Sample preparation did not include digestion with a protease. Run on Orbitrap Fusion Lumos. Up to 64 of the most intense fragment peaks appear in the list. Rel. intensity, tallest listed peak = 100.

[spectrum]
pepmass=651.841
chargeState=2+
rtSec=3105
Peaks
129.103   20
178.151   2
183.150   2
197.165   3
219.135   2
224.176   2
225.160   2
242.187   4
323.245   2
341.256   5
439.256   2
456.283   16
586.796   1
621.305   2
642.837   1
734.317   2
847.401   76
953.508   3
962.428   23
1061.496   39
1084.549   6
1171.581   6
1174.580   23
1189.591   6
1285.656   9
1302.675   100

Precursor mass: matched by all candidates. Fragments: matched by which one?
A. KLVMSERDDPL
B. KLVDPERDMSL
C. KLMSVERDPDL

It is B, KLVDPERDMSL. Totals of matched b and y ions: 6 for A, 12 for B and 4 for C.

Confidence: confident
Peak annotations: 219.135 = y(2) | 224.176 = b(2)-H2O | 225.160 = b(2)-NH3 | 242.187 = b(2) | 323.245 = b(3)-H2O | 341.256 = b(3) | 439.256 = b(4)-NH3 | 456.283 = b(4) | 621.305 = y(5) | 642.837 = precursor-H2O²⁺ | 847.401 = y(7) | 953.508 = b(8) | 962.428 = y(8) | 1061.496 = y(9) | 1084.549 = b(9) | 1171.581 = b(10) | 1174.580 = y(10) | 1302.675 = precursor